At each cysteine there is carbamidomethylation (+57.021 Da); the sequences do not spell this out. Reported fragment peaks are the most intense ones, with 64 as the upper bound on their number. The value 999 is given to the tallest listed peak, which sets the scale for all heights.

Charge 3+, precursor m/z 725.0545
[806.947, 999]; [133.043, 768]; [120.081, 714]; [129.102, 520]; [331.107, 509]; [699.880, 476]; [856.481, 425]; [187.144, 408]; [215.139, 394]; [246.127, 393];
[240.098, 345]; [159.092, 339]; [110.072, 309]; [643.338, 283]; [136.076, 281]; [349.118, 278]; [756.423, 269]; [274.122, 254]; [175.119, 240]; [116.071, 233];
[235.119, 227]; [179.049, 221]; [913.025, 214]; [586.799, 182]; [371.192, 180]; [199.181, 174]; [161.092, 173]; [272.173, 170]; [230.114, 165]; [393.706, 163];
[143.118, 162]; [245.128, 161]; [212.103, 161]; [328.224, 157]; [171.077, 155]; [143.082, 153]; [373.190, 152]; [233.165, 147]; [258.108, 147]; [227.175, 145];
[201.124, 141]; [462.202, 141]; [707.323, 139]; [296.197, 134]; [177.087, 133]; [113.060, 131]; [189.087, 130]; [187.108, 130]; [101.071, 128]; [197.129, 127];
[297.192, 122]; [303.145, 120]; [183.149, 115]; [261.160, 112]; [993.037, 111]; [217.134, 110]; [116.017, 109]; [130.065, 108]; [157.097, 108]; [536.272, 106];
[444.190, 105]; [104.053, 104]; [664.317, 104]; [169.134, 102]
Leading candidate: STCLVTLLLTGVECPRTPR
Estimated confidence: 99%
Formula: C92H161N27O29S2 | Share of listed intensity explained: 42% | Backbone bonds with an ion: 12 of 18 | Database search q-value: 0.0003
Explained peaks: 133.043 immonium C(cam), 161.092 a2, 171.077 b2-H2O, 175.119 y1, 189.087 b2, 272.173 y2, 328.224 internal TLL, 331.107 b3-H2O, 349.118 b3, 373.190 internal CLV, 393.706 y6++, 444.190 b4-H2O, 462.202 b4, 536.272 y9++, 586.799 y10++, 643.338 y11++, 699.880 y12++, 756.423 y13++, 806.947 y14++, 856.481 y15++, 913.025 y16++, 993.037 y17++

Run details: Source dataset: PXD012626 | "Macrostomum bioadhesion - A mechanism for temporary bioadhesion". Species sampled: Macrostomum lignano. Cleavage enzyme: trypsin. Fragment spectra were generated by HCD and measured on Q Exactive.